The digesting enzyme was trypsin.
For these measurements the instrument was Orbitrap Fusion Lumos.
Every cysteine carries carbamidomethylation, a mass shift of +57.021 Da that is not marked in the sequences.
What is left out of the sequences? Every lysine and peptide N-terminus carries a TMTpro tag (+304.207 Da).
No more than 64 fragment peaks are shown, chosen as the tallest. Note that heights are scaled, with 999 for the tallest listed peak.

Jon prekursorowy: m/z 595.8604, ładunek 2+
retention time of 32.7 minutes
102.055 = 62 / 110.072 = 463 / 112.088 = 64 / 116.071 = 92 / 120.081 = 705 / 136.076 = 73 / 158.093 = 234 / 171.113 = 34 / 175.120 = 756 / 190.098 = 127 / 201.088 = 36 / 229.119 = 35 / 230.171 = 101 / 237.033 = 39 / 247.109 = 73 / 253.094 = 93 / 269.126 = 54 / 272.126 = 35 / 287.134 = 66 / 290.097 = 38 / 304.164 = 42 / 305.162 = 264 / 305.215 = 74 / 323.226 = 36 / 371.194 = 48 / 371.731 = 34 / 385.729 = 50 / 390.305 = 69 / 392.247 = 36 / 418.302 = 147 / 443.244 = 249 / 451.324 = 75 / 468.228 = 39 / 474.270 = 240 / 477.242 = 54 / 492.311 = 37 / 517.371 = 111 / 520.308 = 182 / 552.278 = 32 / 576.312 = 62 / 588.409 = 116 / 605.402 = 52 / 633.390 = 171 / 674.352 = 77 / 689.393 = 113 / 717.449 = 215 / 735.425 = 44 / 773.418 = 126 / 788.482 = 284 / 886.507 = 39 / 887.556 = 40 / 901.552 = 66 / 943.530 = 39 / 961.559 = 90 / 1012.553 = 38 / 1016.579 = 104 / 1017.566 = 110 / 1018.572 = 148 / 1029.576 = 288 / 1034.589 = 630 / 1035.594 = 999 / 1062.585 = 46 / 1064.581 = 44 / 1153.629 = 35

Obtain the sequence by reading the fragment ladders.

For the precursor at m/z 595.8604 in charge state 2+, the neutral mass is 1189.706 Da.

The y-ion series, read from the C-terminus, with a start of 19.018 (water plus a proton):
y1 175.120: +156.102 = R
y2 304.164: +129.044 = E
y4 474.270: +170.106 = possibly A + V, or G + L/I (order not shown)
y6 674.352: +200.082 = possibly A + E (order not shown)
y7 773.418: +99.066 = V
From: last y ion; to: whole peptide (MH+); difference: 417.30 = L/I with the terminal +304.21

In the b series, reading runs from the N-terminus and begins at a proton (1.007):
b1 418.302: +417.295 = L/I with the terminal +304.21
b2 517.371: +99.069 = V
b3 588.409: +71.038 = A
b4 717.449: +129.040 = E
b5 788.482: +71.033 = A
b6 887.556: +99.074 = V
Subtracting water and the last b ion from MH+: 285.15 = possibly E + R, or V + W (order not shown)

Match = LVAEAVER, mass (calc.) = 1189.699 Da. Note that the steps do not separate L from I.

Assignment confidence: 99%
Identified fragments: 175.120 = y1, 304.164 = y2, 474.270 = y4, 674.352 = y6, 773.418 = y7, 418.302 = b1, 517.371 = b2, 588.409 = b3, 717.449 = b4, 788.482 = b5, 887.556 = b6, 158.093 = y1-NH3, 287.134 = y2-NH3, 390.305 = a1, 272.126 = internal-AEA, 371.194 = internal-VAEA, 102.055 = E immonium, 112.088 = R-NH3 immonium, 305.215 = whole tag
Probable second peptide in the scan: SQIHDIVLVGGSTR, charge 3, m/z 596.01; its peaks: 477.242 = y5, 520.308 = b2, 576.312 = y6, 633.390 = b3, 901.552 = y9, 1016.579 = y10